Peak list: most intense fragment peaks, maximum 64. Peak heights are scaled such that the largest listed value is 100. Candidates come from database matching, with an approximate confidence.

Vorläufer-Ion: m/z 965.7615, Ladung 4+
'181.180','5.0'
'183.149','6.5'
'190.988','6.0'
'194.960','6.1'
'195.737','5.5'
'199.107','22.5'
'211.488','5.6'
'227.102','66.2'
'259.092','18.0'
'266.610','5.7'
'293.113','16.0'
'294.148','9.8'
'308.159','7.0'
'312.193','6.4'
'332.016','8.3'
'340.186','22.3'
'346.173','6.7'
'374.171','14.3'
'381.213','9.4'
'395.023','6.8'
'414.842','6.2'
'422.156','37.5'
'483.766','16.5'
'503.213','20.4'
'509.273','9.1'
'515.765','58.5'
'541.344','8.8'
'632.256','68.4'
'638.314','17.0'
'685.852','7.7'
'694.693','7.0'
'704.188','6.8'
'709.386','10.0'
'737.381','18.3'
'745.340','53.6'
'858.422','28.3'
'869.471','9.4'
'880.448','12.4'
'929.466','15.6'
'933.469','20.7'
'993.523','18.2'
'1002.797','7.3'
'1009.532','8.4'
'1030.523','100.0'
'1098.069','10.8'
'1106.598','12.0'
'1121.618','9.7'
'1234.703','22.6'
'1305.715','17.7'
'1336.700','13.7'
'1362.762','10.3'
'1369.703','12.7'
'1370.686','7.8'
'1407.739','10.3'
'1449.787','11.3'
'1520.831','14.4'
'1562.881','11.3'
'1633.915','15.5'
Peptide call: (-17.03)-QVYEELLASGAIKPKPEIDEALLPELPPSVQEVM(+15.99)K
Chance of being right: 0.90
Mods: cyclisation to pyroglutamate on the N-terminus and oxidation on M34 | Mass error: -1.2 ppm | Cleavages seen: 10 of 34 | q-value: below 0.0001 | Measured neutral mass: 3859.017 Da | Residues the ladder does not order: Q1-Y3, S9-L23, P24-L26, P28-V33, M34-K35
Ions assigned:
y2 294.148
y8 933.469
y9 1030.523
y9(2+) 515.765
y12 1369.703
b3 374.171
b4 503.213
b5 632.256
b6 745.340
b7 858.422
b8 929.466
y8-CH4SO 869.471
y9-CH4SO(2+) 483.766
a3 346.173
int(PE-CO) 199.107
int(PE) 227.102
int(EE) 259.092
int(YE) 293.113
int(PEI) 340.186
int(PPSV) 381.213
int(YEE) 422.156
int(PPSVQ) 509.273
int(PPSVQE) 638.314

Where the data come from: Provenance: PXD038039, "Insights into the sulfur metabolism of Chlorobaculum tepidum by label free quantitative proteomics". Species: Chlorobaculum tepidum TLS. Recorded for this sample: material: whole cell lysate; time: 40 hours post incubation. The peptides come from proteins digested with trypsin. Fragmentation = HCD.